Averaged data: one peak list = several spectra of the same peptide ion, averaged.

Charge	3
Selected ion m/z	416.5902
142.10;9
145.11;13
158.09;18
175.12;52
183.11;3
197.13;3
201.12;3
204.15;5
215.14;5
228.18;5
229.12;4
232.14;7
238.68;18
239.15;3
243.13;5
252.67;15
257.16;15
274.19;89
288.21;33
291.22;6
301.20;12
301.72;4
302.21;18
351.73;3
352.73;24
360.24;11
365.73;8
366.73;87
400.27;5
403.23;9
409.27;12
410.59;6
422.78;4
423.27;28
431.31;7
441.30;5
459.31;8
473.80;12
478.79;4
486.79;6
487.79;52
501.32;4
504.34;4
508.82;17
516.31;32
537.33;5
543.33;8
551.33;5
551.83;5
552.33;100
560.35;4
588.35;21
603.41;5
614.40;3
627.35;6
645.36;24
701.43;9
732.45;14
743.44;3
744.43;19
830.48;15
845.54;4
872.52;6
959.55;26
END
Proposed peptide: [+144.1021]-SK[+144.1021]VELEVR
Estimated probability: 99%
Molecular formula: C49[13C]6H98N14[15N]2O16
Monoisotopic mass: 1246.7489 Da
Matched intensity: 59%
Backbone bonds with an ion: 7 of 7
Residues the ladder does not order: none
Peaks accounted for:
145.11	tag ion
158.09	y1-NH3
175.12	y1
201.12	int(VE-CO)
204.15	a1
215.14	int(EL-CO)
229.12	int(VE)
232.14	b1
243.13	int(EL)
252.67	b2^2+
257.16	y2-NH3
274.19	y2
302.21	b3^2+
366.73	b4^2+
403.23	y3
410.59	parent-H2O^3+
423.27	b5^2+
478.79	b6-H2O^2+
487.79	b6^2+
501.32	int(K[+144.1021]VE)
504.34	b2
508.82	y7^2+
516.31	y4
537.33	b7^2+
603.41	b3
614.40	int(K[+144.1021]VEL)
627.35	y5-H2O
645.36	y5
732.45	b4
744.43	y6
845.54	b5

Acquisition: The biological source of the sample is Plasmodium falciparum. The fragments were produced by HCD.